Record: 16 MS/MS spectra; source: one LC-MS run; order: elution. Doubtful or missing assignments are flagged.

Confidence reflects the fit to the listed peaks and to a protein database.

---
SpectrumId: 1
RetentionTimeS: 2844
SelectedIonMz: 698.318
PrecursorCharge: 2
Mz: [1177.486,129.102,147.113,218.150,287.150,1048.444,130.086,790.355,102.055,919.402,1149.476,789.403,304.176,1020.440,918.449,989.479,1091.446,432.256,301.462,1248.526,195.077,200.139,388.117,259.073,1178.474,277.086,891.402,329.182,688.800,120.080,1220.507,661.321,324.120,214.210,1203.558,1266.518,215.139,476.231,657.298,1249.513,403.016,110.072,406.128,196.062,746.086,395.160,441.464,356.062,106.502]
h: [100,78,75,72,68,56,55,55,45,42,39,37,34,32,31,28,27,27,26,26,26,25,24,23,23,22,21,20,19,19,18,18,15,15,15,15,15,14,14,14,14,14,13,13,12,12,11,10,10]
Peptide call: FRPEMEEEEAK with an M+1 precursor - confident, 99%
Theoretical neutral mass: 1393.6184 Da | Order not fixed by the main ion series: F1-R2, P3-M5
Explained peaks: y1 +K at 147.113 | y2 +A at 218.150 | y4 +EE at 476.231 | y9 at 1091.446 | b2 +FR at 304.176 | b5 +PEM at 661.321 | b6 +E at 790.355 | b7 +E at 919.402 | b8 +E at 1048.444 | b9 +E at 1177.486 | b10 +A at 1248.526 | y1-H2O at 129.102 | y1-NH3 at 130.086 | y2-H2O at 200.139 | y3-H2O at 329.182 | b2-NH3 at 287.150 | a7 at 891.402 | immonium E at 102.055 | immonium F at 120.080

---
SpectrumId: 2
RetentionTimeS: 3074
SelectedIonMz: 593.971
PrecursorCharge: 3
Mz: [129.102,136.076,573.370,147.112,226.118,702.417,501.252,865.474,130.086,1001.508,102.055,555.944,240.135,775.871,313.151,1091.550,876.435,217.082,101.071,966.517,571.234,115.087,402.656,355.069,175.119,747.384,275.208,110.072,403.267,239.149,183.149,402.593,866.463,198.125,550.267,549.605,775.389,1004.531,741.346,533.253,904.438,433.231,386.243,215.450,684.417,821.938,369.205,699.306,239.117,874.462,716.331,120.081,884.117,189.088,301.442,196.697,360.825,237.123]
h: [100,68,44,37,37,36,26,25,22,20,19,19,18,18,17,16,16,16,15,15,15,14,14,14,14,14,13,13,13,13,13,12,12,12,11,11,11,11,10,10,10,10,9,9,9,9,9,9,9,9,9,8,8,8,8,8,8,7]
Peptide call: IPQSEEGATYEGIQKK with an M+2 precursor - confident, 99%
Theoretical neutral mass: 1776.8894 Da | Order not fixed by the main ion series: I1-G7, G12-I13
Explained peaks: y1 +K at 147.112 | y2 +K at 275.208 | y3 +Q at 403.267 | y5 +GI at 573.370 | y6 +E at 702.417 | y7 +Y at 865.474 | y8 +T at 966.517 | b7 at 741.346 | y1-H2O at 129.102 | y1-NH3 at 130.086 | y3-NH3 at 386.243 | y6-H2O at 684.417 | y14-H2O^2 at 775.389 | y14-NH3^2 at 775.871 | a2 at 183.149 | internal PQS at 313.151 | internal PQSEE at 571.234 | immonium Q at 101.071 | immonium E at 102.055 | immonium Y at 136.076

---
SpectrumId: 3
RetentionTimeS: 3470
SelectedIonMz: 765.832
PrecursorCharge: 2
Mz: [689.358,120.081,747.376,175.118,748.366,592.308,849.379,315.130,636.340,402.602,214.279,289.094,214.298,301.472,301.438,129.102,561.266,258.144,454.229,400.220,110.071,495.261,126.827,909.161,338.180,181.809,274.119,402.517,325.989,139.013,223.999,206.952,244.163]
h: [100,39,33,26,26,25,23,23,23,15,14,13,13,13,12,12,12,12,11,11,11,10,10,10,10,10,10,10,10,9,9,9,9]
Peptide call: GSFTC(cam)QC(cam)PPGYQK with an M+1 precursor - probable, 90%
Theoretical neutral mass: 1528.6439 Da | Order not fixed by the main ion series: G1-Q6, G10-K13
Explained peaks: y4 at 495.261 | y5 +P at 592.308 | y6 +P at 689.358 | y7 +C(cam) at 849.379 | y1-H2O at 129.102 | y2-NH3 at 258.144 | b3-H2O at 274.119 | immonium F at 120.081

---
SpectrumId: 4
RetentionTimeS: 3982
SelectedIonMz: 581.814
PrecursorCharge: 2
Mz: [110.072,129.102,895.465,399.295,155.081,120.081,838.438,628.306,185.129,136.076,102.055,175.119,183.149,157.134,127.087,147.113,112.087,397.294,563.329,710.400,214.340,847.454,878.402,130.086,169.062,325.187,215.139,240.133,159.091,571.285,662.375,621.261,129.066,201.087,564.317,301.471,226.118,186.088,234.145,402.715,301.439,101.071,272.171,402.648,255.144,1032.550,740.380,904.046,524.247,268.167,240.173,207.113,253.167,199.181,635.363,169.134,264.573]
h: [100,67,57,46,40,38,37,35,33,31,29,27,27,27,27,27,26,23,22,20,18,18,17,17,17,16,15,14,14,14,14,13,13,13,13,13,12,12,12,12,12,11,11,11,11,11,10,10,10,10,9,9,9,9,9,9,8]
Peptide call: GPIGPIGPP(ox)GER - likely, 70%; or GPIGPIGP(ox)PGER - unlikely, 5%
Explained peaks (top candidate): y1 +R at 175.119 | y5 at 571.285 | y6 +G at 628.306 | y8 +PI at 838.438 | y9 +G at 895.465 | b2 +GP at 155.081 | b3 +I at 268.167 | b4 +G at 325.187 | a2 at 127.087 | a3 at 240.173 | immonium E at 102.055 | immonium R-NH3 at 112.087

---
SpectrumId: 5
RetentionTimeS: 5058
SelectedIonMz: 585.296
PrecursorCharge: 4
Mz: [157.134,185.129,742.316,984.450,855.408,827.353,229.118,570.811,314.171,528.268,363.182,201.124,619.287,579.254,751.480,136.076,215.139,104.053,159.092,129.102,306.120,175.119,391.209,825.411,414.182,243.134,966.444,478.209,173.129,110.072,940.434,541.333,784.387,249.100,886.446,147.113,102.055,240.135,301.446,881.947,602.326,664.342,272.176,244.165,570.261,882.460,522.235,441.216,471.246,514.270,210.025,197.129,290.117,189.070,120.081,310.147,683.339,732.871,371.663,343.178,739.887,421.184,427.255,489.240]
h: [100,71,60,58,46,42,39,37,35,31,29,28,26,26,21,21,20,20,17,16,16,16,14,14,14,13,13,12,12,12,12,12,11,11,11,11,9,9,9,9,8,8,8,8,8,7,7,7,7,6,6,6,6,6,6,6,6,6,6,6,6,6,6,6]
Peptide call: MGTVWINAHGLRDPAVPTGGC(cam)K with an M+1 precursor - confident, 99%
Theoretical neutral mass: 2336.1518 Da | Order not fixed by the main ion series: M1-G2, V4-W5, N7-A8, G10-D13, P14-V16, G19-C21
Explained peaks: y1 +K at 147.113 | y4 +GGC(cam) at 421.184 | y5 +T at 522.235 | y6 +P at 619.287 | y6^2 at 310.147 | y9 +PAV at 886.446 | y13^2 at 664.342 | y14^2 +H at 732.871 | y16^2 +NA at 825.411 | y17^2 +I at 881.947 | b2 +MG at 189.070 | b3 +T at 290.117 | y1-H2O at 129.102 | y10-NH3 at 984.450 | b7-H2O at 784.387 | b8-H2O at 855.408 | immonium M at 104.053 | immonium H at 110.072 | immonium W at 159.092

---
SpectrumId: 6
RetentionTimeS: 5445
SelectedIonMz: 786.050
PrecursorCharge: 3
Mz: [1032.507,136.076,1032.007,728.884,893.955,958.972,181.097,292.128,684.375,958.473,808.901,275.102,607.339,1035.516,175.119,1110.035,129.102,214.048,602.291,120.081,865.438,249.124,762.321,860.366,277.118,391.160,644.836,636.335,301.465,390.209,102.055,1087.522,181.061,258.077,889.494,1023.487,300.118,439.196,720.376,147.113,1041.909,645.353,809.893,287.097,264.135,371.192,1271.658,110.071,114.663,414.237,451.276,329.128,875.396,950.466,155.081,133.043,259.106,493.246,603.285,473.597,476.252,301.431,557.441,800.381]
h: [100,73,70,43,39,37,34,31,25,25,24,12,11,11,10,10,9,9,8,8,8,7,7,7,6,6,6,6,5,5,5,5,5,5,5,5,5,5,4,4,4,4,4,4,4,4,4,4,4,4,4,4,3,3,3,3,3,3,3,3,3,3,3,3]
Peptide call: YQFEGLC(cam)PAPRPGAASNLSYR with an M+2 precursor - probable, 90%
Theoretical neutral mass: 2353.1273 Da | Order not fixed by the main ion series: Y1-Q2, P8-A9, P10-R11, P12-Y20
Explained peaks: y1 +R at 175.119 | y10 at 1035.516 | y12^2 +PR at 644.836 | y14^2 +PA at 728.884 | y15^2 +C(cam) at 808.901 | y16^2 +L at 865.438 | y17^2 +G at 893.955 | y18^2 +E at 958.473 | y19^2 +F at 1032.007 | b2 +YQ at 292.128 | b3 +F at 439.196 | y14-NH3^2 at 720.376 | y15-NH3^2 at 800.381 | y19-NH3^2 at 1023.487 | y20-NH3^2 at 1087.522 | b2-NH3 at 275.102 | a2 at 264.135 | internal PG at 155.081 | internal FE-CO at 249.124 | internal FE-H2O at 259.106 | internal FE at 277.118 | internal C(cam)PA at 329.128 | immonium E at 102.055 | immonium F at 120.081 | immonium C(cam) at 133.043 | immonium Y at 136.076 | y18^2 iso1 at 958.972 | y19^2 iso1 at 1032.507

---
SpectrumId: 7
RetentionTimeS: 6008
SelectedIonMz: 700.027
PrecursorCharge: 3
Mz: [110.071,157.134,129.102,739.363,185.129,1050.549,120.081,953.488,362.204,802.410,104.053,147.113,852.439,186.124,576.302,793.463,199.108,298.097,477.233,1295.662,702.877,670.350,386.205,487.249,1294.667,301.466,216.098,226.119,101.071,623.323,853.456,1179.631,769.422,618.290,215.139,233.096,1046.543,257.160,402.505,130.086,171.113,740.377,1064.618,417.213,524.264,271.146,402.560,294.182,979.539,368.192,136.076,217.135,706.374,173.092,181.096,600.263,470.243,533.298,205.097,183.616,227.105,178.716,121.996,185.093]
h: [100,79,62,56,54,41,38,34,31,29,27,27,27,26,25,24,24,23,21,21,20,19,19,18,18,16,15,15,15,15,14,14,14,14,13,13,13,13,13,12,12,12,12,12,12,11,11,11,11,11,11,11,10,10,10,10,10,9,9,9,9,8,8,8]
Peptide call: ALMTAGKEPFPTIYVDSQK with an M+2 precursor - confident, 99%
Theoretical neutral mass: 2095.0660 Da | Order not fixed by the main ion series: A1-L2, M3-T4, A5-E8, P9-F10, S17-Q18
Explained peaks: y1 +K at 147.113 | y3 +SQ at 362.204 | y4 +D at 477.233 | y5 +V at 576.302 | y6 +Y at 739.363 | y7 +I at 852.439 | y8 +T at 953.488 | y9 +P at 1050.549 | y11 +PF at 1294.667 | b2 +AL at 185.129 | b4 +MT at 417.213 | b8 at 802.410 | b10 +PF at 1046.543 | y1-H2O at 129.102 | y1-NH3 at 130.086 | y2-H2O at 257.160 | y3-NH3^2 at 173.092 | b5-H2O at 470.243 | b13-H2O^2 at 670.350 | a2 at 157.134 | internal PT-CO at 171.113 | internal PT-H2O at 181.096 | internal GK at 186.124 | internal PT at 199.108 | internal TI at 215.139 | internal SQ at 216.098 | internal MT at 233.096 | internal AGKE at 386.205 | immonium Q at 101.071 | immonium M at 104.053 | immonium F at 120.081 | immonium Y at 136.076 | y11 iso1 at 1295.662

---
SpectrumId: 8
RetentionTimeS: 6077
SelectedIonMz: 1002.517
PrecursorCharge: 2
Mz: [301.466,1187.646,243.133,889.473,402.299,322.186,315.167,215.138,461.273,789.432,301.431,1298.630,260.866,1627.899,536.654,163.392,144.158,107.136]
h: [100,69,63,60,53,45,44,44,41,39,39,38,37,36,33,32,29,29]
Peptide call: LEINSMQGQLTQAQNSLK with an M+1 precursor - possible, 60%
Explained peaks: y4 at 461.273 | y8 at 889.473 | y11 +GQL at 1187.646 | b2 +LE at 243.133 | a2 at 215.138 | internal INS at 315.167

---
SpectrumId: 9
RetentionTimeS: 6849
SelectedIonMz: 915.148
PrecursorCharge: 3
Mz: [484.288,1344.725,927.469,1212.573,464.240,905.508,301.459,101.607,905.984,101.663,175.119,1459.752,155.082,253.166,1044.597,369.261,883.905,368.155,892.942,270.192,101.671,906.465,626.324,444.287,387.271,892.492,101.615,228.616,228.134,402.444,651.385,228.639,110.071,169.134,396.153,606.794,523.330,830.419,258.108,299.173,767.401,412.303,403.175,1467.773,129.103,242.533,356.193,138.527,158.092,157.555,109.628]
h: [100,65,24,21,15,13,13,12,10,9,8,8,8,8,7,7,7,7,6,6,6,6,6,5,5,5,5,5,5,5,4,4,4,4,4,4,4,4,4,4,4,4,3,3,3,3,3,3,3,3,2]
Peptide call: AVQGGAAAPVVGAVQGPVPGMPPMTQTPR with an M+2 precursor - probable, 90%
Theoretical neutral mass: 2740.4153 Da | Order not fixed by the main ion series: A1-Q3, G5-A8, P9-V18, P19-M21, P23-P28
Explained peaks: y1 +R at 175.119 | y7 at 830.419 | y8 +P at 927.469 | y8^2 at 464.240 | y11 +PGM at 1212.573 | y11^2 at 606.794 | b3 +AVQ at 299.173 | b4 +G at 356.193 | b8 at 626.324 | y1-NH3 at 158.092

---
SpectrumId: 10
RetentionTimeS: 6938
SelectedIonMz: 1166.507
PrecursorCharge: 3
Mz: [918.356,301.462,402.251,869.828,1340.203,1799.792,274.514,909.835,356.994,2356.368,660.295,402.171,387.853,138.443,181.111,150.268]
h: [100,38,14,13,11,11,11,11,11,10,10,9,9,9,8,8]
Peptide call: LQSLDLSTAAELTC(cam)GTPPGASC(cam)SETEC(cam)GGPNC(cam)R with an M+1 precursor - possible, 60%
Explained peaks: y6 at 660.295 | y16^2 at 869.828 | y17^2 +P at 918.356 | y17-NH3^2 at 909.835

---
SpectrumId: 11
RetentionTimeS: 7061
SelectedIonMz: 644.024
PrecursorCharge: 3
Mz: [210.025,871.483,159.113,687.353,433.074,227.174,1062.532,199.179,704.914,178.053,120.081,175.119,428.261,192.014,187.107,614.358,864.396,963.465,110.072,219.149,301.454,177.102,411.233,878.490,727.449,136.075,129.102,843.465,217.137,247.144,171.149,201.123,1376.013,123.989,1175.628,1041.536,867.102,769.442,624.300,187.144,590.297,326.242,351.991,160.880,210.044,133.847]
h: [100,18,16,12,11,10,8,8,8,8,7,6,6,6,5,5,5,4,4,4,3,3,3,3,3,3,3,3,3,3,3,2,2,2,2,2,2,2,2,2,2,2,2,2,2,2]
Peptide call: SVGFEPVRDTLLSVPGVR with an M+2 precursor - probable, 90%
Theoretical neutral mass: 1927.0527 Da | Order not fixed by the main ion series: S1-V2, G3-F4, P6-L11, S13-V14, P15-V17
Explained peaks: y1 +R at 175.119 | y4 +PGV at 428.261 | y6 +SV at 614.358 | y7 +L at 727.449 | y13^2 at 704.914 | y14^2 +E at 769.442 | y16^2 +GF at 871.483 | b2 +SV at 187.107 | y4-NH3 at 411.233 | a2 at 159.113 | immonium F at 120.081

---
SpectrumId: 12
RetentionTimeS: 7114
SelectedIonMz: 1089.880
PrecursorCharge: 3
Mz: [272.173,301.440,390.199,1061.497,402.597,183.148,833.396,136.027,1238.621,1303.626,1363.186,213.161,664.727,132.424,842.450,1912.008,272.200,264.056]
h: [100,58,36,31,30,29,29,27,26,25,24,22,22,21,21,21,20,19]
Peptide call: LVSKPTESPEAGGAEEGPIIEIVESNEIDQK with an M+2 precursor - possible, 60%
Explained peaks: y3 +DQK at 390.199 | y7 at 833.396 | y9 +VE at 1061.497 | y11 +EI at 1303.626 | b2 +LV at 213.161 | b8 at 842.450 | a3 at 272.200

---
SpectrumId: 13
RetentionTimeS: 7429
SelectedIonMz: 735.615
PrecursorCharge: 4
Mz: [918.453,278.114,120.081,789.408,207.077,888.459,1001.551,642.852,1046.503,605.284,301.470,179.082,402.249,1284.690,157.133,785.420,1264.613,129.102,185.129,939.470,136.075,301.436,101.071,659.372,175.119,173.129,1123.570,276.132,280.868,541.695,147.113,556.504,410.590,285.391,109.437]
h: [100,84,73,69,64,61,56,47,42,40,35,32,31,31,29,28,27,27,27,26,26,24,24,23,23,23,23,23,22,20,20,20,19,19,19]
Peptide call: IAQNDHDLGDTSTVADPSVITQLFSHR with an M+2 precursor - probable, 85%
Theoretical neutral mass: 2936.4264 Da | Order not fixed by the main ion series: I1-A2, Q3-T13, V14-D16, P17-V19, T21-Q22, L23-H26
Explained peaks: y1 +R at 175.119 | y5 at 659.372 | y7 +TQ at 888.459 | y8 +I at 1001.551 | y11 +PSV at 1284.690 | y11^2 at 642.852 | y14^2 +VAD at 785.420 | y25^3 at 918.453 | b2 +IA at 185.129 | a2 at 157.133 | immonium Q at 101.071 | immonium F at 120.081

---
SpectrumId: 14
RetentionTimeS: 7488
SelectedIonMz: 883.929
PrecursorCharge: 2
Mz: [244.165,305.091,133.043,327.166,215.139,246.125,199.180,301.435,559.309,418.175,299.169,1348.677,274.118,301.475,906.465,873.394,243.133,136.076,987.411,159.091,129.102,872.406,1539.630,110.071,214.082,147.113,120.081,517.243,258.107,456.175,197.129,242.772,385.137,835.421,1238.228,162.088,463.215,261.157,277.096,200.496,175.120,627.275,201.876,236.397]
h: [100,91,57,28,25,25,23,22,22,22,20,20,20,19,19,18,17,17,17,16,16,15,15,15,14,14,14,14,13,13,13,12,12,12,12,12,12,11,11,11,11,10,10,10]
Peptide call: SGC(cam)IVDNLAEFTVDPK with an M+2 precursor - probable, 85%; or SGC(cam)IVDN(deam)LAEFTVDPK with an M+1 precursor - unlikely, 10%
Theoretical neutral mass: 1763.8400 Da | Order not fixed by the main ion series: S1-C3, D6-L8, E10-F11, T12-D14
Explained peaks (top candidate): y1 +K at 147.113 | y2 +P at 244.165 | y5 +TVD at 559.309 | y7 +EF at 835.421 | y8 +A at 906.465 | b3 +SGC(cam) at 305.091 | b4 +I at 418.175 | b5 +V at 517.243 | y1-H2O at 129.102 | a3 at 277.096 | internal NLA at 299.169 | internal FTVD at 463.215 | immonium F at 120.081 | immonium C(cam) at 133.043

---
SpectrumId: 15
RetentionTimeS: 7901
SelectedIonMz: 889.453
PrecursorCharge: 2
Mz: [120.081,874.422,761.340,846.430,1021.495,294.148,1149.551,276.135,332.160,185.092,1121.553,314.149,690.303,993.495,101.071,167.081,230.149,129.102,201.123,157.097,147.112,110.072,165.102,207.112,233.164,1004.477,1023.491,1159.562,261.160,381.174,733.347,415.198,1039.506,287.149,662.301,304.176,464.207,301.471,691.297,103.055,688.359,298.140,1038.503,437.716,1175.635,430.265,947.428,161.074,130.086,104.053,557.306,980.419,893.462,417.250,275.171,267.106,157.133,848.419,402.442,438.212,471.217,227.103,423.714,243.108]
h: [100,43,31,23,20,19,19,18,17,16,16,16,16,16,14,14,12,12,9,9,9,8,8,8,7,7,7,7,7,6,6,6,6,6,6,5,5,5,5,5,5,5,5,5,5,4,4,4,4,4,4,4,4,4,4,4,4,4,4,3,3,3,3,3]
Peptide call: DIQNMNFLLNAEVQK with an M+1 precursor - possible, 60%; or APM(ox)YKRVMPNGEIQK - unlikely, 5%
Explained peaks (top candidate): y1 +K at 147.112 | y2 +Q at 275.171 | y6 at 688.359 | y10 at 1175.635 | b4 at 471.217 | y1-H2O at 129.102 | y1-NH3 at 130.086 | a2 at 201.123 | immonium Q at 101.071 | immonium M at 104.053 | immonium F at 120.081

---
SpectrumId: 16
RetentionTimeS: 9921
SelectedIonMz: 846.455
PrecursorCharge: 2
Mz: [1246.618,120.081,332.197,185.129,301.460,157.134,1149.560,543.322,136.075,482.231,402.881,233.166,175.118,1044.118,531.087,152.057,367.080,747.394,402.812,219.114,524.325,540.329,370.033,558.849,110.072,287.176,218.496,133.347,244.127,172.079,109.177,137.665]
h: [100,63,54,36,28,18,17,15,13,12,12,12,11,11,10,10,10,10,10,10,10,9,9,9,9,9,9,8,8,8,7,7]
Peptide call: ALFLPATTEIWSWR with an M+1 precursor - probable, 90%
Theoretical neutral mass: 1689.8879 Da | Order not fixed by the main ion series: A1-L2, A6-E9, I10-W13
Explained peaks: y1 +R at 175.118 | y5 at 747.394 | y9 at 1149.560 | y10 +P at 1246.618 | b2 +AL at 185.129 | b3 +F at 332.197 | b5-H2O at 524.325 | a2 at 157.134 | immonium F at 120.081

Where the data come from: Sampled organism(s): Sus scrofa domesticus. Cleavage enzyme: trypsin. For these measurements the instrument was Q Exactive HF and fragmentation was done by HCD.